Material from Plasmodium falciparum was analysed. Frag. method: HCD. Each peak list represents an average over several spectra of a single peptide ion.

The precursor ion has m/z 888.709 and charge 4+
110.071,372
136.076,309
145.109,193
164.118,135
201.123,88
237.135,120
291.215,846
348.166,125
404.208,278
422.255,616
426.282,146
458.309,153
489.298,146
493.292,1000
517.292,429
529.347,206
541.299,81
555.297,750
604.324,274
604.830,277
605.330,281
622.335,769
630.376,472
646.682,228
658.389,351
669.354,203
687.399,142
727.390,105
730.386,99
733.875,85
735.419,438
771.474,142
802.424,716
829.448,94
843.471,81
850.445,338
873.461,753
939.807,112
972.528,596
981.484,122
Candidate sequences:
1) [+144.1021]-VC[+57.0215]ILGDAVHVEEAQK[+144.1021]LELDYMDIEAMK[+144.1021] (secure)
Modified residues: an iTRAQ 4-plex tag on the N-terminus, carbamidomethylation on C2, an iTRAQ 4-plex tag on K15 and an iTRAQ 4-plex tag on K27
Elemental formula: C147[13C]9H255N36[15N]3O48S3
Monoisotopic mass: 3550.8087 Da
Bonds covered: 20 of 26
Residues the ladder does not order: V1-C2, A13-K15, L16-E17, L18-Y20
Peak labels: 110.071: imm(H); 136.076: imm(Y); 145.109: intact tag; 237.135: int(VH); 291.215: y(1); 404.208: b(2); 422.255: y(2); 489.298: a(3); 493.292: y(3); 517.292: b(3); 555.297: b(9)²⁺; 604.324: y(4)-H2O; 604.830: b(10)²⁺; 605.330: b(10)²⁺+i; 622.335: y(4); 630.376: b(4); 646.682: b(15)³⁺; 669.354: b(11)²⁺; 687.399: b(5); 727.390: b(17)³⁺; 733.875: b(12)²⁺; 735.419: y(5); 802.424: b(6); 850.445: y(6); 873.461: b(7); 939.807: b(22)³⁺; 972.528: b(8); 981.484: y(7)